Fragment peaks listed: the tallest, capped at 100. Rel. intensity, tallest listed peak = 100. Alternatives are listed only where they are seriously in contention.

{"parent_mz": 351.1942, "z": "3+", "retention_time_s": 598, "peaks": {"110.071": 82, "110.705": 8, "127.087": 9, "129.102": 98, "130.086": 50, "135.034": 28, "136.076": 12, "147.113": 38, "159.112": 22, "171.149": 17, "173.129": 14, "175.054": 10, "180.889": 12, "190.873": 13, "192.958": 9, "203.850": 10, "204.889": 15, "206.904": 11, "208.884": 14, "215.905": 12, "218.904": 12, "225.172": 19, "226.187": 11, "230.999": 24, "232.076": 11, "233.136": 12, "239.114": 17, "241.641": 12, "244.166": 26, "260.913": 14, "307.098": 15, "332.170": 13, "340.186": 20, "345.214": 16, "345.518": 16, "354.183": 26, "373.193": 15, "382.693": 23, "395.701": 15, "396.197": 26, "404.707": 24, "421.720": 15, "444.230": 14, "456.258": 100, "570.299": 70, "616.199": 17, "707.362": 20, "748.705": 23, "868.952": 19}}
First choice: RIADNHTPK
Confidence in the match: secure
Molecular formula: C44H74N16O14; Calculated mass: 1050.5570 Da; Error: +3.5 ppm; Source protein: Small ubiquitin-related modifier 1 (SUMO1, P63165); Neutral mass: 1050.561 Da; Order not shown by the fragments: R1-D4
Fragment annotation: imm. H = 110.071, b2-NH3 2+ = 127.087, y1-H2O = 129.102, y1-NH3 = 130.086, y1 = 147.113, HT internal = 239.114, y4 2+ = 241.641, y2 = 244.166, y3 = 345.214, p-NH3 3+ = 345.518, b6 2+ = 354.183, b7-H2O 2+ = 395.701, b7-NH3 2+ = 396.197, b7 2+ = 404.707, b8-H2O 2+ = 444.230, b4 = 456.258, b5 = 570.299, b6 = 707.362

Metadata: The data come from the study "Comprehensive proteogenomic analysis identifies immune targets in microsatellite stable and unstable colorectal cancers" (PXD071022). The sample analysed here came from Homo sapiens. Sample conditions: material: primary tumor tissue (colon); clinical group: gastrointestinal stromal tumor; extract: HLA class I peptides (W6/32 immunoprecipitation). Take into account that no protease digestion was applied to these peptides. The measurements were made on Orbitrap Ascend.